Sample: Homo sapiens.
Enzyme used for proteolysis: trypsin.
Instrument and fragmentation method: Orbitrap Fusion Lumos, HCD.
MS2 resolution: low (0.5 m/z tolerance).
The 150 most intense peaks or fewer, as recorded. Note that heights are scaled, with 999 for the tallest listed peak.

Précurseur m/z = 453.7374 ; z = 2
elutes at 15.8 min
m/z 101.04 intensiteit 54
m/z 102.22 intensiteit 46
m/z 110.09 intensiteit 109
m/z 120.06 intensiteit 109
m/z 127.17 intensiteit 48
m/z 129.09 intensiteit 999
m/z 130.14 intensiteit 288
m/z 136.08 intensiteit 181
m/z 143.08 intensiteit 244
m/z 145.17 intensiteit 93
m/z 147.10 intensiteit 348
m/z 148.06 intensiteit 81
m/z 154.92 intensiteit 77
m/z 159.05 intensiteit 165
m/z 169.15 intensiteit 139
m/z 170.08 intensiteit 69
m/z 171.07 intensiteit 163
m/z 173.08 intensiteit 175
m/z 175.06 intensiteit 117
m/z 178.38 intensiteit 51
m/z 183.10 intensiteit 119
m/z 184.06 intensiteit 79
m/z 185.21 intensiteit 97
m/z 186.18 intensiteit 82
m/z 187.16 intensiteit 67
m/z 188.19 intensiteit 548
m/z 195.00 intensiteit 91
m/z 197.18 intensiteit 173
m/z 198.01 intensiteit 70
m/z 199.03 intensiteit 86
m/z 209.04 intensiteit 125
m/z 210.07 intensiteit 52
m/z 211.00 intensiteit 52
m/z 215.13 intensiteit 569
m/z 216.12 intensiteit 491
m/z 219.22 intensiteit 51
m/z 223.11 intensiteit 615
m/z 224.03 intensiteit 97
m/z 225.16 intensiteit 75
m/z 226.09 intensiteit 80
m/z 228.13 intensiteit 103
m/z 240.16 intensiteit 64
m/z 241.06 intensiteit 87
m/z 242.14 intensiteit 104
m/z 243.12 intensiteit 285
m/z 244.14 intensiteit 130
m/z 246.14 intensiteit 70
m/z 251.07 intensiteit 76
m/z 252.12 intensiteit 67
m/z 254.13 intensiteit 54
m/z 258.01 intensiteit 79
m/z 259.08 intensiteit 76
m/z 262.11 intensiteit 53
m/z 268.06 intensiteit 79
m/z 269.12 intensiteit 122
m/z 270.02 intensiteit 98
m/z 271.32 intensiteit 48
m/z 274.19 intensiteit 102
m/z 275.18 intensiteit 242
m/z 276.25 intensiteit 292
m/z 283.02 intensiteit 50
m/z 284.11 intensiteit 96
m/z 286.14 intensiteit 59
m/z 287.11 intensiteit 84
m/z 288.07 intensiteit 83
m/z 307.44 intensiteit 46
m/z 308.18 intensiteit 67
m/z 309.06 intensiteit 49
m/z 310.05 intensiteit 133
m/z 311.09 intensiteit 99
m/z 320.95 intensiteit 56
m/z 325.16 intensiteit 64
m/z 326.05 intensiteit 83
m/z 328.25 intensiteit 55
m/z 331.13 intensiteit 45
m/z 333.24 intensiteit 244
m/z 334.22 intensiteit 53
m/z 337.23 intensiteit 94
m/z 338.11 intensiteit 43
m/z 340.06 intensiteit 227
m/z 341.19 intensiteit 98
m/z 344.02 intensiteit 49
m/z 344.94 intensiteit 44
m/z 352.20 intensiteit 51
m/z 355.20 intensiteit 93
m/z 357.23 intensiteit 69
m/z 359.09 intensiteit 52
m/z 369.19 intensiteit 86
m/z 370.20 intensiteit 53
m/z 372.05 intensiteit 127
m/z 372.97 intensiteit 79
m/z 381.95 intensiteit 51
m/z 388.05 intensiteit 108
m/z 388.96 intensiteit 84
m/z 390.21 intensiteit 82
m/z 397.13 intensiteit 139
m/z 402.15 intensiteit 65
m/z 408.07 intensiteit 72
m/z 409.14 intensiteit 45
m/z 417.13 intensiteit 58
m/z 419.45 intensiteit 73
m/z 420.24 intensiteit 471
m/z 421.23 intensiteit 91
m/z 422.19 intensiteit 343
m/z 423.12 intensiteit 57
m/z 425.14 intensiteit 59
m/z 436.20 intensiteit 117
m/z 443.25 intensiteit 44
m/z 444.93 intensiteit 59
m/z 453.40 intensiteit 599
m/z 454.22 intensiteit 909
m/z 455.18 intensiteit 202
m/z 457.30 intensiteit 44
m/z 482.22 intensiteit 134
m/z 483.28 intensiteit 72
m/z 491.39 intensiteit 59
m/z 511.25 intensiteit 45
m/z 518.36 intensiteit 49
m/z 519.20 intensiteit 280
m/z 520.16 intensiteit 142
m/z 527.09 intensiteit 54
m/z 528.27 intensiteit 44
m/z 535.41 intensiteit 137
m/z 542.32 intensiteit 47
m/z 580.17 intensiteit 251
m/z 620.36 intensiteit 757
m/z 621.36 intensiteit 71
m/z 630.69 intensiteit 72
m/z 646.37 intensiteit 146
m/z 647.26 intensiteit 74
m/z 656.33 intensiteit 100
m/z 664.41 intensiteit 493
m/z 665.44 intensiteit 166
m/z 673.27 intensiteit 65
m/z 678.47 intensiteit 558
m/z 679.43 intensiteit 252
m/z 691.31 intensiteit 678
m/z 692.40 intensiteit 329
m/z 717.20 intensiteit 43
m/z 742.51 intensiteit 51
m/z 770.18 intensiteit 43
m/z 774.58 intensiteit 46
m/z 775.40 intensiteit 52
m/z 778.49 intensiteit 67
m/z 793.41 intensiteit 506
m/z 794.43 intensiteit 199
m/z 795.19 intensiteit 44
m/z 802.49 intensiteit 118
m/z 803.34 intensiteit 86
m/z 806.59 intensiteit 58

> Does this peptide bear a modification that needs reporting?
None to report.

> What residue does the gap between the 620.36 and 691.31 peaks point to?
A gap of 70.95 fits alanine (A), residue mass 71.04.

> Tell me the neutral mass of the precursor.
Evaluating 2 × (m/z − 1.00728) gives 905.460 Da.

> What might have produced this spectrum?
NTATVSWK (prob. 90%)

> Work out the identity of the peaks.
y1 = 147.10, y2 = 333.24, y3 = 420.24, y5 = 620.36, y6 = 691.31, b3 = 287.11, y1-H2O = 129.09, y7-NH3 = 775.40, b2-NH3 = 199.03, b3-H2O = 269.12, a2 = 188.19, W immonium = 159.05, y3 iso1 = 421.23, y5 iso1 = 621.36, y6 iso1 = 692.40

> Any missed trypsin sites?
Zero.